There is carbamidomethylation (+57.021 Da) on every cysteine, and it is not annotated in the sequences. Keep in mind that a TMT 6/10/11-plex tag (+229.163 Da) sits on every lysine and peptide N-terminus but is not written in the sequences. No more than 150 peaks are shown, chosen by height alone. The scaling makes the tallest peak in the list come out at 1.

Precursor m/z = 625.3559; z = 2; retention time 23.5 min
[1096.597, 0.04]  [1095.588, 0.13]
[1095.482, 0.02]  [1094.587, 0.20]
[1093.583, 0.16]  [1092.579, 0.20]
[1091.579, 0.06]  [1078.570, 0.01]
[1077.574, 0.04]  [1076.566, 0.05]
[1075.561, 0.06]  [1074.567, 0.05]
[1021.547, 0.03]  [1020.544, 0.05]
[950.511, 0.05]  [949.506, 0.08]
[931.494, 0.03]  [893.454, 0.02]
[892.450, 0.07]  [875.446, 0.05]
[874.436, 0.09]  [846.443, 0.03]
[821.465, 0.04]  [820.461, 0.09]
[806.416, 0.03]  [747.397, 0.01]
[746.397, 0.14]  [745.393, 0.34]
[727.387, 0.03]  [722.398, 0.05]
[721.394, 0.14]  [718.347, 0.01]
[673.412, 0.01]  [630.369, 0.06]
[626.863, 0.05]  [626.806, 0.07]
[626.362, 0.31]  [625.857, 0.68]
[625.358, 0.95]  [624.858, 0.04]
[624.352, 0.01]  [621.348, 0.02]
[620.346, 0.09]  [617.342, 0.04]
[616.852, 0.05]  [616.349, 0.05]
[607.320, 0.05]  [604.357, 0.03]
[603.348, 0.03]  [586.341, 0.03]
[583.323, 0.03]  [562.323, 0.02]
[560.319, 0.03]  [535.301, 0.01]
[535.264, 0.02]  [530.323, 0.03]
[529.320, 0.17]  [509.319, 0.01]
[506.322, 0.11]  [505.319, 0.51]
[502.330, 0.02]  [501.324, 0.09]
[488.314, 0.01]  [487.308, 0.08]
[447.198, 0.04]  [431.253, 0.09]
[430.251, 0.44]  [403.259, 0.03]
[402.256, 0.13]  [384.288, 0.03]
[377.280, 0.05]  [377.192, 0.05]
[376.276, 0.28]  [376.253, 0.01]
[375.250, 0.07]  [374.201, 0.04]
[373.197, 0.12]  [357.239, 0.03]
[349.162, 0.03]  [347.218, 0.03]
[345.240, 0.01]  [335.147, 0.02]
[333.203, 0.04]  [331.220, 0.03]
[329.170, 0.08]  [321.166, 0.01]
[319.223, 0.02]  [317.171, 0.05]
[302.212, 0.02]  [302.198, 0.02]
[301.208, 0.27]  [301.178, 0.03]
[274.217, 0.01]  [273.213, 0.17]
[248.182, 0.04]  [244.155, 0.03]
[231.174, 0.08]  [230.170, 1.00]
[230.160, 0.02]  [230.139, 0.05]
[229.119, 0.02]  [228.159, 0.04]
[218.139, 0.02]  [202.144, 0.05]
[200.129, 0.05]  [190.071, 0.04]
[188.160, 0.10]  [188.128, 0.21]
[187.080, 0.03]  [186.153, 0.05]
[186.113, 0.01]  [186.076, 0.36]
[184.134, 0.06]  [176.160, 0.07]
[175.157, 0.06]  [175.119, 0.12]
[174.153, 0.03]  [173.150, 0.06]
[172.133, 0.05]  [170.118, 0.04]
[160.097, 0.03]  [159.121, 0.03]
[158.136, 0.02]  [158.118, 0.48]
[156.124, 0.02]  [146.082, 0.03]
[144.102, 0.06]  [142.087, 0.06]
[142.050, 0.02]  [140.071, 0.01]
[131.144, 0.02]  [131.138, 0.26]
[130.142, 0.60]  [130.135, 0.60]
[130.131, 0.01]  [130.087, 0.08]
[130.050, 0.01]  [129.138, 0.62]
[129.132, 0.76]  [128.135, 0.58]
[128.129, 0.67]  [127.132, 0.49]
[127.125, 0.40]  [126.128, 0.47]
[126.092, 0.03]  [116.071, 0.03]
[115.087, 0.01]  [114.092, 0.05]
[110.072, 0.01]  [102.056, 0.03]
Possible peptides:
1. AEVTDEK (99%)
Formula: C48[13C]8H94N10[15N]2O19; Monoisotopic mass: 1248.6967 Da; Precursor mass error: +0.4 ppm; Bonds covered: 6 of 6; Protein: Protein kinase C alpha type (Prkca, P20444); Location: 166-172; Taxon: Mus musculus
Marked peaks: {"230.170": "intact tag", "625.358": "precursor 2+", "129.132": "reporter ion", "625.857": "precursor 2+ 13C", "128.129": "reporter ion", "129.138": "reporter ion", "130.142": "reporter ion", "130.135": "reporter ion", "128.135": "reporter ion", "505.319": "y2", "127.132": "reporter ion", "126.128": "reporter ion", "430.251": "b2", "127.125": "reporter ion", "745.393": "b5", "626.362": "precursor 2+ 13C2", "376.276": "y1", "301.208": "b1", "131.138": "reporter ion", "273.213": "a1", "529.320": "b3", "721.394": "y4", "746.397": "b5 13C", "402.256": "a2", "506.322": "y2 13C", "874.436": "b6", "431.253": "b2 13C", "620.346": "y3", "820.461": "y5", "501.324": "a3", "487.308": "y2-H2O", "231.174": "intact tag 13C", "949.506": "y6", "630.369": "b4", "722.398": "y4 13C", "377.280": "y1 13C", "950.511": "y6 13C", "626.863": "precursor 2+ 13C3", "616.349": "precursor-H2O 2+", "616.852": "precursor-H2O 2+ 13C", "875.446": "b6 13C", "821.465": "y5 13C", "530.323": "b3 13C", "727.387": "b5-H2O", "102.056": "immonium E", "846.443": "a6", "403.259": "a2 13C", "931.494": "y6-H2O", "302.212": "b1 13C", "621.348": "y3 13C", "502.330": "a3 13C", "131.144": "reporter ion", "274.217": "a1 13C", "488.314": "y2-H2O 13C", "130.131": "reporter ion", "747.397": "b5 13C2"}

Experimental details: Sample species: Mus musculus. Recorded for this sample: strain: C57BL/6 background; material: tibialis anterior muscle; health: mixed: healthy and Duchenne muscular dystrophy models; multiplexed genotypes: wild type, mdx, mdx52 (3 mice each); fraction: IEF fraction 28. Cleavage enzyme: trypsin. Instrument and fragmentation method: Q Exactive, HCD.